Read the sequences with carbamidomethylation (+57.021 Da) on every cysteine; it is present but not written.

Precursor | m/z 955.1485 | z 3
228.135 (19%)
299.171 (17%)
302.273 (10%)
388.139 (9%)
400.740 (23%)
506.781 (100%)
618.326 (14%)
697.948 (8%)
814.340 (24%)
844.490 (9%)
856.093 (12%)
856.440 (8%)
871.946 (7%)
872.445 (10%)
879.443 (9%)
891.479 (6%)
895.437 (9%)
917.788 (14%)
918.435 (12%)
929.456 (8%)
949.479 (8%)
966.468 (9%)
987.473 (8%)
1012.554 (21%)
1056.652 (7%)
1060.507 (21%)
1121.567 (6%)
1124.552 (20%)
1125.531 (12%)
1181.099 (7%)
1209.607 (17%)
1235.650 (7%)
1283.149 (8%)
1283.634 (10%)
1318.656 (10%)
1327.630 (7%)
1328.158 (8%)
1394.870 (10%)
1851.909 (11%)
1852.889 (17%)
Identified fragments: y7++ 400.740, y9 1012.554, y9++ 506.781, y15++ 871.946, y16++ 929.456, y18++ 1060.507, y19++ 1124.552, y20++ 1181.099, y21++ 1209.607, y22++ 1283.149, y23++ 1318.656, y23+++ 879.443, b2 228.135, b3 299.171, b10 1121.567, b16 1851.909, b17-NH3++ 966.468, parent-NH3+++ 949.479, y15++ isotope 872.445
Peptide: LNAFGLKFDDLMIEEDPDVAEAVRR
Confidence: 0.90
Elemental formula: C126H199N33O41S
Monoisotopic mass: 2862.4222 Da
Precursor mass error: +0.5 ppm
Explained intensity: 60%
Cleavages seen: 10 of 24
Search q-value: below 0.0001
Order not fixed by the main ion series: L1-N2, F8-D9, L11-D16, P17-D18, V19-R25

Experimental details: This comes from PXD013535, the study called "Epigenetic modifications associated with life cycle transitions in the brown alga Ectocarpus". The sample analysed here came from Ectocarpus siliculosus. The proteins had been digested by trypsin. Instrument used: Q Exactive HF-X. Fragmentation used: HCD.